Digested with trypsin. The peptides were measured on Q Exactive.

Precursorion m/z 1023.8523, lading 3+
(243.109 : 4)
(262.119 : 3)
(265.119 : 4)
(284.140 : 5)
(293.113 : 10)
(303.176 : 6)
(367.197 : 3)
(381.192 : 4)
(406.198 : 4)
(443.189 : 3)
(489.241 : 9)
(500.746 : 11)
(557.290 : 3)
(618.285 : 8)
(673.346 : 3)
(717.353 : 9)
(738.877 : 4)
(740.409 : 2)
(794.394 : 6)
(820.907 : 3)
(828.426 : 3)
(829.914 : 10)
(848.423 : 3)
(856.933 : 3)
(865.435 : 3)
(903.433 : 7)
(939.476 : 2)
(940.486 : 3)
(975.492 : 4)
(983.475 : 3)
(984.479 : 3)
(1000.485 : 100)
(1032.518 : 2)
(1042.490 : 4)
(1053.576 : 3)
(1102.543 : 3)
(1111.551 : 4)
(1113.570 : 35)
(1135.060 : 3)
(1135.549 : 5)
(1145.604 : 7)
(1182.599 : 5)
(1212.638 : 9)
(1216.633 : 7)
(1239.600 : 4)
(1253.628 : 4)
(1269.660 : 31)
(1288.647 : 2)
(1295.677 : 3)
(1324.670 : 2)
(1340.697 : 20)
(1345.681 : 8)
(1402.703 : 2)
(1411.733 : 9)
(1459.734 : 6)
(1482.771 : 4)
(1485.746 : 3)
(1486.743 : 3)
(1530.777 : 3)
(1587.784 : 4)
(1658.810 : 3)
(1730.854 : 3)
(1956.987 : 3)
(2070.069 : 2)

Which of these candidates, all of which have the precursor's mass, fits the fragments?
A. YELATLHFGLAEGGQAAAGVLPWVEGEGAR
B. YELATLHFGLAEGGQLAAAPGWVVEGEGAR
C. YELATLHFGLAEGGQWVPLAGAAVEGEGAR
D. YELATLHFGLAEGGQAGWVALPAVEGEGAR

Choose A, YELATLHFGLAEGGQAAAGVLPWVEGEGAR. The b and y ions that match come to 32 for A, 18 for B, 18 for C and 21 for D.

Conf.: 99%
Marked peaks: internal GGQ (243.109), a2 (265.119), internal PW (284.140), b2 (293.113), y3 (303.176), b3 (406.198), y5 (489.241), y9^2 (500.746), y10^2 (557.290), y6 (618.285), b12^2 (673.346), y7 (717.353), b15^2 (794.394), b16-18^2 (820.907), b7 (828.426), b16^2 (829.914), b17^2 (865.435), y8 (903.433), b8 (975.492), y9 (1000.485), b9 (1032.518), y10 (1113.570), b10 (1145.604), y11 (1212.638), b11 (1216.633), y12 (1269.660), y26-17^2 (1288.647), y13 (1340.697), b12 (1345.681), b13 (1402.703), y14 (1411.733), b14 (1459.734), y15 (1482.771), b15 (1587.784), b16 (1658.810), b20 (1956.987), b21 (2070.069)